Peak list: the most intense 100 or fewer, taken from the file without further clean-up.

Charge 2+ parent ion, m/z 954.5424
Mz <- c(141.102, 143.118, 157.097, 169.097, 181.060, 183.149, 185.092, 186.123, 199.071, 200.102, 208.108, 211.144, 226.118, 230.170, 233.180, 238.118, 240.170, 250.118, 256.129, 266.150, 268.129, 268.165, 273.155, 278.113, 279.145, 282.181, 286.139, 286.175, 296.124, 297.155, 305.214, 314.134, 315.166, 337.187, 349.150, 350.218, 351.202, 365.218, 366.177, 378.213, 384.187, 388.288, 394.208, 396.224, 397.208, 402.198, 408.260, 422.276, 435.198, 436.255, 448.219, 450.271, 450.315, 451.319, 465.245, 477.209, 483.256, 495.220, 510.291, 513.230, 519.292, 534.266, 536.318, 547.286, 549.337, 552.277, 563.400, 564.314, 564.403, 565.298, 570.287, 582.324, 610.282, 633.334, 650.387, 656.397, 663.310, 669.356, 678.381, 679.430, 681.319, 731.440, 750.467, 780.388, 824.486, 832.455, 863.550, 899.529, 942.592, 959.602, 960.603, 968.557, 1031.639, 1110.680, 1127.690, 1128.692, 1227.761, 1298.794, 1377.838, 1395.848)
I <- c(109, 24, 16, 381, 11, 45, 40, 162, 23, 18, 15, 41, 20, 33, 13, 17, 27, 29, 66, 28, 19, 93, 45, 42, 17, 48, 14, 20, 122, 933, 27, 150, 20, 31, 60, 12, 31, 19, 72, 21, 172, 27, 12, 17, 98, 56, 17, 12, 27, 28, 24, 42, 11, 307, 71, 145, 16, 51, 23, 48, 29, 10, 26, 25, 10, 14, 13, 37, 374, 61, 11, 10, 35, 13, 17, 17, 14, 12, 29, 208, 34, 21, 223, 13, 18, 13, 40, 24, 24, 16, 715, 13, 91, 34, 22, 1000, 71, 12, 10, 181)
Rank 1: [Acetyl]-SSPAQPAVPAPLADLK[TMTpro] (0.99)
Modifications: acetylation on the N-terminus and a TMTpro tag on K16
Theoretical neutral mass: 1907.0689 Da
Error: +0.7 ppm
Matched intensity: 82%
Bond coverage: 12 of 15
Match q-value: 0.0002
Ion assignments: 141.102 [int(PA-CO)] | 157.097 [int(SP-CO)] | 169.097 [int(PA)] | 183.149 [int(PL-CO)] | 185.092 [int(SP)] | 199.071 [b2-H2O] | 200.102 [int(AQ)] | 211.144 [int(PL)] | 226.118 [int(QP)] | 238.118 [int(SPA-H2O)] | 256.129 [int(SPA)] | 266.150 [int(PAP)] | 268.165 [int(PAV)] | 282.181 [int(APL)] | 286.139 [a3] | 296.124 [b3-H2O] | 297.155 [int(PAQ)] | 305.214 [tag ion] | 314.134 [b3] | 365.218 [int(PAVP)] | 384.187 [int(SPAQ)] | 394.208 [int(PAQP)] | 396.224 [int(QPAV)] | 397.208 [int(PLAD)] | 436.255 [int(PAVPA)] | 450.271 [int(PAPLA)] | 451.319 [y1] | 465.245 [int(PAQPA)] | 495.220 [b5-H2O] | 510.291 [int(PLADL)] | 513.230 [b5] | 564.314 [int(PAQPAV)] | 564.403 [y2] | 565.298 [int(PAPLAD)] | 610.282 [b6] | 663.310 [b7-H2O] | 679.430 [y3] | 681.319 [b7] | 750.467 [y4] | 780.388 [b8] | 863.550 [y5] | 942.592 [y6-H2O] | 960.603 [y6] | 1031.639 [y7] | 1110.680 [y8-H2O] | 1128.692 [y8] | 1227.761 [y9] | 1298.794 [y10] | 1377.838 [y11-H2O] | 1395.848 [y11]

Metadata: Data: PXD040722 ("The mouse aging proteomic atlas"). The origin of the sample is Mus musculus. Conditions of this sample: strain: C57BL/6J; genotype: wild type; mixed in run: ages 6, 15, 24 and 30 months. The proteins had been digested by trypsin. Instrument: Orbitrap Fusion Lumos.